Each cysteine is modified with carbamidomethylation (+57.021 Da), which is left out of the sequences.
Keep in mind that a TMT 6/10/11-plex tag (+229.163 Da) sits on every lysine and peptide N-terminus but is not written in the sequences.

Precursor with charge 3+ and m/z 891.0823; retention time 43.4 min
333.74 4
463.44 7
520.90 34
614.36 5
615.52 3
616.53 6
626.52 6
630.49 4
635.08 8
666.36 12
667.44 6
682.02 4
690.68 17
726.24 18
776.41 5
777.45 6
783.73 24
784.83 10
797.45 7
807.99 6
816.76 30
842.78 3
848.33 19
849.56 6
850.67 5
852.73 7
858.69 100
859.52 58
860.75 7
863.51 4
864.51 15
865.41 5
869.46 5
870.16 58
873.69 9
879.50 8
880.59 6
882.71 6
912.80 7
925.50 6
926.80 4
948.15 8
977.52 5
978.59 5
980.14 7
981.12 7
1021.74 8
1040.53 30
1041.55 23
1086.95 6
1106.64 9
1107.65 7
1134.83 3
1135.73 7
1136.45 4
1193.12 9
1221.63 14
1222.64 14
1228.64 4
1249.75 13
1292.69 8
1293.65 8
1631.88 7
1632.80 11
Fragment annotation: 630.49 [y5+]; 777.45 [y6+]; 977.52 [y8+]; 1106.64 [y9+]; 1221.63 [y10+]; 1292.69 [y11+]; 1631.88 [y14+]; 816.76 [y14++]; 873.69 [y15++]; 666.36 [b4+]; 333.74 [b4++]; 797.45 [b5+]; 925.50 [b6+]; 463.44 [b6++]; 1040.53 [b7+]; 520.90 [b7++]; 626.52 [b9++]; 690.68 [b10++]; 726.24 [b11++]; 783.73 [b12++]; 948.15 [b15++]; 848.33 [b13++ or y7+]; 667.44 [b4+ isotope]; 1041.55 [b7+ isotope]; 1107.65 [y9+ isotope]
Plausible peptides:
1. DSPHMQDPNQADEEAM[Oxidation]TQIIR (confidence 99%)
Monoisotopic mass: 2670.2217 Da
Error: +1.3 ppm
Matched intensity: 41%
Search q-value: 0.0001
Residues the ladder does not order: D1-H4, P8-N9, E14-A15, T17-R21

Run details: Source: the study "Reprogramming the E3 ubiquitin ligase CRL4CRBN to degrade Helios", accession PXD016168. The sample is from Homo sapiens. The sample: run type: fraction series; strain: Jurkat; material: cells; health: T-cell acute lymphoblastic leukemia cell line; time: 4 hours; tmt channels: vehicle (DMSO) x3, ALV1 1 µM, ALV2 1 µM; fraction: 11. The enzyme used for digestion was trypsin. Instrument: Orbitrap Fusion Lumos; fragmentation: CID. Low-resolution MS/MS; allow 0.5 m/z on fragment masses.